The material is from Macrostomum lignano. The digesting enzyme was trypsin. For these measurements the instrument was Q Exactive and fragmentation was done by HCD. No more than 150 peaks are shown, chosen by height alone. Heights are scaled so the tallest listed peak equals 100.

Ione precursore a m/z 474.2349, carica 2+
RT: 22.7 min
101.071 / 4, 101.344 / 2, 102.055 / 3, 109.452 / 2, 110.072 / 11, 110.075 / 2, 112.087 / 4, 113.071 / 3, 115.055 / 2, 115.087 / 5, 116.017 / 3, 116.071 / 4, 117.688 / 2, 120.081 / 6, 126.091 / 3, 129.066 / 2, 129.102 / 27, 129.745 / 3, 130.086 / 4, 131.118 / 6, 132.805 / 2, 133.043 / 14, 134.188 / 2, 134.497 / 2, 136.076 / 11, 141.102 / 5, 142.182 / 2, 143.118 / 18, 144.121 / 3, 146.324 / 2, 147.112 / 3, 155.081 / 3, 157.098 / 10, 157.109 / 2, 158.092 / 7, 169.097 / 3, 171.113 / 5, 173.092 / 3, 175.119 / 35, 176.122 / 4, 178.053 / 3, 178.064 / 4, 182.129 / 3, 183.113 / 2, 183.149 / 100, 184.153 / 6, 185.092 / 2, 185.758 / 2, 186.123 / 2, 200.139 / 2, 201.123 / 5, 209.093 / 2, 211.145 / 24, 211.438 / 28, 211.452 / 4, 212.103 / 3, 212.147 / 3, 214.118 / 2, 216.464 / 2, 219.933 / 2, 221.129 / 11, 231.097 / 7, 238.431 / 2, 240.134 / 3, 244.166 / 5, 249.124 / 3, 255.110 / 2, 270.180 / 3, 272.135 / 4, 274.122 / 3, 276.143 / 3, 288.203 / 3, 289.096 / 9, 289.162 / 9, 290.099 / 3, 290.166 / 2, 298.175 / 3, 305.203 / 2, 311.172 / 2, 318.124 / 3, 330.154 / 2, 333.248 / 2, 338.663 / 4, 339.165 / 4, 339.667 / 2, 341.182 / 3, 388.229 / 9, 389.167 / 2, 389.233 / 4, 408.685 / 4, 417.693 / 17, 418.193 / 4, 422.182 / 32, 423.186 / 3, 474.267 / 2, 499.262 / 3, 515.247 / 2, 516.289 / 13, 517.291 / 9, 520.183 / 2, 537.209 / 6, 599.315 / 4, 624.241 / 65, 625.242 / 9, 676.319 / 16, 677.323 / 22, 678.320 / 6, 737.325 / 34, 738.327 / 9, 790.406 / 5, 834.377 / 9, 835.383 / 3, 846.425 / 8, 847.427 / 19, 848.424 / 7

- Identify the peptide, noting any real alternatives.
  LPISDSC(cam)R
Confidence in the match: 99%

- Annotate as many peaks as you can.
  112.087 [immonium R-17]; 133.043 [immonium C(cam)]; 157.109 [y1-18]; 158.092 [y1-17]; 175.119 [y1]; 176.122 [y1 13C]; 183.113 [int IS-18]; 183.149 [a2]; 184.153 [a2 13C]; 201.123 [int IS]; 211.145 [b2]; 290.099 [int SDS]; 298.175 [int PIS]; 318.124 [y2-17]; 408.685 [y7-18^2+]; 417.693 [y7^2+]; 418.193 [y7^2+ 13C]; 422.182 [y3]; 423.186 [y3 13C]; 520.183 [y4-17]; 537.209 [y4]; 624.241 [y5]; 625.242 [y5 13C]; 737.325 [y6]; 738.327 [y6 13C]; 834.377 [y7]; 835.383 [y7 13C]

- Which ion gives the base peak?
  What appears at m/z 183.149 is a2, namely the first 2 residues (LP), charge 1+, minus CO.

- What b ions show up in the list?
  b2.

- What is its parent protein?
  VWFD domain-containing protein (A0A1I8H5S9), residues 1994 to 2001 (not unique: other genes encoding it, 3).

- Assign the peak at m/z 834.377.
  The ion at m/z 834.377 is y7, corresponding to the last 7 residues (PISDSCR), charge 1+.